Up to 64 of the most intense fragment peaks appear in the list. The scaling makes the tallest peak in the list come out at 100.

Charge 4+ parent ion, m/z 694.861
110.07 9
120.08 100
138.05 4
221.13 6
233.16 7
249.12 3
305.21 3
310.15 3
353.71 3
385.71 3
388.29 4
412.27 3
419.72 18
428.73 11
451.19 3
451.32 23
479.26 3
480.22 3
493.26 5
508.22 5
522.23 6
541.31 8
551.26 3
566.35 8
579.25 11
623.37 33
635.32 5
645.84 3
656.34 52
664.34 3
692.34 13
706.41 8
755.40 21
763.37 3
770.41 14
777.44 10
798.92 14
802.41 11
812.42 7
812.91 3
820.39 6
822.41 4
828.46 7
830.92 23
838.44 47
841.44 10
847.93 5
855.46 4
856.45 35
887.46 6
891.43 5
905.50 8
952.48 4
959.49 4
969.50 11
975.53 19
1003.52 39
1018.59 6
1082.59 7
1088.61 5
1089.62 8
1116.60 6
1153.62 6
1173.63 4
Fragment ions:
- y1 +K(tmtpro), 451.32
- y2 +D, 566.35
- y3 +G, 623.37
- y4 +M(ox), 770.41
- y4^2+, 385.71
- y5 +A, 841.44
- y6 +Q, 969.50
- y7 +I, 1082.59
- y8 +A, 1153.62
- y9^2+ +H, 645.84
- y12^2+ +PDT, 802.41
- y13^2+ +G, 830.92
- y14^2+ +I, 887.46
- b4, 412.27
- b5 +E, 541.31
- b6 +D, 656.34
- b7 +V, 755.40
- b8 +T, 856.45
- b8^2+, 428.73
- b9 +F, 1003.52
- b10 +I, 1116.60
- b11 +G, 1173.63
- b16^2+, 847.93
- y4-CH4SO, 706.41
- y4-CH4SO^2+, 353.71
- y5-CH4SO, 777.44
- y6-CH4SO, 905.50
- y6-NH3, 952.48
- y7-CH4SO, 1018.59
- y8-CH4SO, 1089.62
- y13-CH4SO^2+, 798.92
- y13-NH3^2+, 822.41
- y14-CH4SO^2+, 855.46
- b8-H2O, 838.44
- b8-H2O^2+, 419.72
- b9-H2O^2+, 493.26
- b18-H2O^2+, 959.49
- a8, 828.46
- a9, 975.53
- a10, 1088.61
- internal-TF-CO, 221.13
- internal-TF, 249.12
- internal-THA, 310.15
- internal-PDTH, 451.19
- internal-PDTHA, 522.23
- internal-PDTHAI, 635.32
- imm. H, 110.07
- imm. F, 120.08
- whole tag, 305.21
Sequences that fit:
#1 RLAAEDVTFIGPDTHAIQAM(ox)GDK(tmtpro) | 99%
Chemical formula: C114[13C]7H195N31[15N]2O39S | Theoretical neutral mass: 2775.4186 Da | Matched intensity: 89% | Bonds covered: 17 of 22 | Protein match: Propionyl-CoA carboxylase alpha chain, mitochondrial (Pcca, Q91ZA3) | Taxon: Mus musculus | Order not fixed by the main ion series: R1-A4, P12-T14

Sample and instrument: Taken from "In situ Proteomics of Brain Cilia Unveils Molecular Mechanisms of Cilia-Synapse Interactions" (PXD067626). Source organism: Mus musculus. Sample conditions: extract: streptavidin-enriched biotinylated proteins; fraction: fraction 5. Enzyme used for proteolysis: trypsin. Which fragmentation method? HCD.